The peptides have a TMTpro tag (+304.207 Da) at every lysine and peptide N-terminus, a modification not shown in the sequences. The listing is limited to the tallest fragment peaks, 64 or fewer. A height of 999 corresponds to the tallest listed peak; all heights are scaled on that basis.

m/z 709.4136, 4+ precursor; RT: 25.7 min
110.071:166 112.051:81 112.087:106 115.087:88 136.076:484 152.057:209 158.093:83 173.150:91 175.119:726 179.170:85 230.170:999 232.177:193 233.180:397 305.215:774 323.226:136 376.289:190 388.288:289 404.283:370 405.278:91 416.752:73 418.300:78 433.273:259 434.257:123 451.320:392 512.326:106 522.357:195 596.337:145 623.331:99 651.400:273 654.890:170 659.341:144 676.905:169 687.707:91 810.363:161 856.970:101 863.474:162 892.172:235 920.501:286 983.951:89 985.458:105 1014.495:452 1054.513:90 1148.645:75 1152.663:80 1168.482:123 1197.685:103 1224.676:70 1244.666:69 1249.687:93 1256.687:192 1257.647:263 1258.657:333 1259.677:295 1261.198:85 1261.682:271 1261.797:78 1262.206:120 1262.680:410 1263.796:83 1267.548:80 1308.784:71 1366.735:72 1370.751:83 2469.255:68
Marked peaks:
451.32 y1 +K
522.36 y2 +A
651.40 y3 +E
863.47 y5 +PD
920.50 y6 +G
676.91 y7++ +K
856.97 y11++
433.27 b1 +Q
512.33 b4++ +GTK
1308.78 b7 +VAD
654.89 b7++
1148.65 b14-NH3++
405.28 a1
305.22 tag ion
Top candidate: QGTKVADSSKGPDEAK - near certain
Precursor mass error: -1.4 ppm | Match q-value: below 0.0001 | Protein match: Heterogeneous nuclear ribonucleoprotein Q (SYNCRIP, O60506) | Taxon: Homo sapiens

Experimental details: Taxon: Homo sapiens. Sample details: strain: LNCaP; material: nuclear lysate. The protease used was trypsin. Spectra were acquired by HCD fragmentation; the instrument was Orbitrap Exploris 480.